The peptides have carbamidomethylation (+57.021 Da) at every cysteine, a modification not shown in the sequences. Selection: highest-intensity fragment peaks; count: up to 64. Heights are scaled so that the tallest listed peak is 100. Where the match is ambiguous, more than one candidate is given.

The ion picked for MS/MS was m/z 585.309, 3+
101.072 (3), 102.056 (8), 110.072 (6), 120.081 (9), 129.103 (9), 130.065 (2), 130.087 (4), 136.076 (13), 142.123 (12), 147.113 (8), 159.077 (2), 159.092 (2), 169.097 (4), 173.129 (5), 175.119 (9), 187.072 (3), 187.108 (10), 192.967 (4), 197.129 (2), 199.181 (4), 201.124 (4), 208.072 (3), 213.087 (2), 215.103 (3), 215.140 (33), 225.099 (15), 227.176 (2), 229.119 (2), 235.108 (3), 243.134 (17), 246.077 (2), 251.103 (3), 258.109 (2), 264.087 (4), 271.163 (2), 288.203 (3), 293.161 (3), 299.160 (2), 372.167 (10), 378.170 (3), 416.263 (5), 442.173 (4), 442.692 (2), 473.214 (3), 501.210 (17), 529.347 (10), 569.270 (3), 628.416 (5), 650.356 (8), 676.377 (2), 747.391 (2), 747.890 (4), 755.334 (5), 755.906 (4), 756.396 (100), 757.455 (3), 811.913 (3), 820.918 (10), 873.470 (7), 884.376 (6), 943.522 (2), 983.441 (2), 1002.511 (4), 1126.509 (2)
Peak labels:
ion	m/z
y_1 +R	175.12
y_2 +L	288.20
y_3 +Q	416.26
y_4 +L	529.35
y_5 +V	628.42
y_6 +E	757.46
y_8 +AD	943.52
y_11++ +RAQ[Deamidated]	650.36
y_13++ +PD	756.40
y_14++ +E	820.92
b_2 +IE	243.13
b_10	1126.51
y_13-H2O++	747.39
y_13-NH3++	747.89
y_14-H2O++	811.91
a_2	215.14
int. AD-CO	159.08
int. AD	187.07
int. EV-CO	201.12
int. PD	213.09
int. EV	229.12
int. PDRAQ[Deamidated]	569.27
immonium Q	101.07
immonium E	102.06
Leading candidate: IEPDRAQ[Deamidated]ADEVLQLR
Confidence: very strong, 99%
Mods: deamidation on Q7 | Theoretical neutral mass: 1752.9006 Da

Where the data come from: The sample was obtained from Homo sapiens. Conditions of this sample: material: saliva; clinical group: healthy; fraction: 2. The digesting enzyme was trypsin. Method used for fragmentation: HCD.